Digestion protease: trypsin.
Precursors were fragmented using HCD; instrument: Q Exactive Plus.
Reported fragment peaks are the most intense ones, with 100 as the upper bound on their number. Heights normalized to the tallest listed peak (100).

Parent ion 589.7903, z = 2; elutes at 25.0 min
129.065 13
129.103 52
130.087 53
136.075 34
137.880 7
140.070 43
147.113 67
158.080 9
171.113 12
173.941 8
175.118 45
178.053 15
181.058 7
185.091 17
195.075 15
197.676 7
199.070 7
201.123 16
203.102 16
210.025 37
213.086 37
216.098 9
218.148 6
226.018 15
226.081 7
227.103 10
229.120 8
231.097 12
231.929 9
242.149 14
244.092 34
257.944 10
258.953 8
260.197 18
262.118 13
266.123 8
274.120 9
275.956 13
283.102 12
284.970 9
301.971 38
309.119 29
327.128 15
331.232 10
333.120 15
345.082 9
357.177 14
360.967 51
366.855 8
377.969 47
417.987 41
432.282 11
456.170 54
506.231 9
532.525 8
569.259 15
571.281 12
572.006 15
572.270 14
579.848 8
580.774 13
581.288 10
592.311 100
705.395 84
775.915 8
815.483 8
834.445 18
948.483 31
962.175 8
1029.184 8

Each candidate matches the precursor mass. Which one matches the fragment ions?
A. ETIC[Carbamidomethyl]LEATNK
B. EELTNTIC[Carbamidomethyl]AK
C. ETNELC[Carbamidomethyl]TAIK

Answer: C

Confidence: 0.99
Fragment matches:
ion	m/z
y5	592.311
y6	705.395
y1	147.113
b4-H2O	456.170
y1-NH3	130.087
y1-H2O	129.103
b2-H2O	213.086
y8	948.483
y7	834.445
y2	260.197
a2	203.102
b3-H2O	327.128
int C[Carbamidomethyl]TA	333.120
b5-H2O	569.259
int NEL	357.177
b2	231.097
y4	432.282
y3	331.232